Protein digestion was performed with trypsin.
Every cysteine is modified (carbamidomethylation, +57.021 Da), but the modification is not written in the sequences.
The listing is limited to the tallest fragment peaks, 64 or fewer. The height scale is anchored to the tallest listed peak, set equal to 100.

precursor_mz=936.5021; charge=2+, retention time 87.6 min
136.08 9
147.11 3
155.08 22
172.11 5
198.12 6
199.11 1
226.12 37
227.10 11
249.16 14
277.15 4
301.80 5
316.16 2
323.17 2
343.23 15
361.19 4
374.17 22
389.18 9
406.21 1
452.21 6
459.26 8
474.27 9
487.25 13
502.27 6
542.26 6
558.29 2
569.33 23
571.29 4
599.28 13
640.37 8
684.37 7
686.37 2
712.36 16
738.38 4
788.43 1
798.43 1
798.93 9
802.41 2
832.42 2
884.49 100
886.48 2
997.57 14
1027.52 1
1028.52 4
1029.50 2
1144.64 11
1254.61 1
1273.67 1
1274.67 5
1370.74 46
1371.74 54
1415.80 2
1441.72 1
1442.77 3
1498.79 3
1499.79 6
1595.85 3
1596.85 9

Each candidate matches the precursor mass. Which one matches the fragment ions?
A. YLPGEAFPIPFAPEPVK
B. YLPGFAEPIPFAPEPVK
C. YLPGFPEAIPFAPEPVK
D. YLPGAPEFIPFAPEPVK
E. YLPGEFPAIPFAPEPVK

Selected: D, YLPGAPEFIPFAPEPVK. Looking at matched b and y ions, we get 10 for A, 10 for B, 10 for C, 14 for D and 10 for E.

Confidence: 0.99
Annotation: {"y1": 147.11, "y3": 343.23, "y5": 569.33, "y6": 640.37, "y8": 884.49, "y9": 997.57, "y10": 1144.64, "y11": 1273.67, "y12": 1370.74, "y14": 1498.79, "y15": 1595.85, "y15^2+": 798.43, "b2": 277.15, "b5": 502.27, "a2": 249.16, "a5": 474.27, "PG internal": 155.08, "PE-CO internal": 199.11, "PGA internal": 226.12, "PE internal": 227.10, "PFA internal": 316.16, "PGAP internal": 323.17, "PEF internal": 374.17, "PGAPE internal": 452.21, "PEFI internal": 487.25, "PFAPE internal": 542.26, "PGAPEF internal": 599.28, "Y immonium": 136.08, "y12 isotope": 1371.74}